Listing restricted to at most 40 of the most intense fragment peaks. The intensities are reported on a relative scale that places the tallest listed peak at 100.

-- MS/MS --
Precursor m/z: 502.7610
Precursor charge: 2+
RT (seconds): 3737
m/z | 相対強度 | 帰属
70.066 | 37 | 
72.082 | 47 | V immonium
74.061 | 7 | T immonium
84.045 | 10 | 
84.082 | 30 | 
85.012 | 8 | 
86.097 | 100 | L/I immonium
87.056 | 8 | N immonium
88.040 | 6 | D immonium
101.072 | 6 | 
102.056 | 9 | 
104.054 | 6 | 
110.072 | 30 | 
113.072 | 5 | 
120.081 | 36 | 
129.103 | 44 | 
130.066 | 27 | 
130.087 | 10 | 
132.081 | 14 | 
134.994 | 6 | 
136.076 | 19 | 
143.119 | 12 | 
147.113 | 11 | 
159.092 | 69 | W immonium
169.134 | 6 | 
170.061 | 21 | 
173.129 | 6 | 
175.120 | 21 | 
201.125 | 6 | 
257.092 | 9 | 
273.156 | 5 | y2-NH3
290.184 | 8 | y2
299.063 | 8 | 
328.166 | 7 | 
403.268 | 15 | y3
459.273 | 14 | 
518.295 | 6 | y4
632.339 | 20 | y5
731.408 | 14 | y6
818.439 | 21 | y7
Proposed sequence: WSVNDITR[Methyl] [very weak, 30%] or something unlisted [moderate, 70%]
Precursor neutral mass: 1003.507 Da

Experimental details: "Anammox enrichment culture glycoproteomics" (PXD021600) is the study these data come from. Species in the dataset: Candidatus Kuenenia stuttgartensis and Candidatus Brocadia sapporoensis. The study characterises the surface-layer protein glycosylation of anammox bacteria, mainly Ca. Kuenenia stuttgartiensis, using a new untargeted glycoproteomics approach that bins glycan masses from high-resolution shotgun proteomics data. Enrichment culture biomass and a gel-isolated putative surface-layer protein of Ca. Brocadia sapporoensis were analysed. The peptides result from digestion with trypsin. Mass spectrometer: Q Exactive. Fragmentation method: HCD.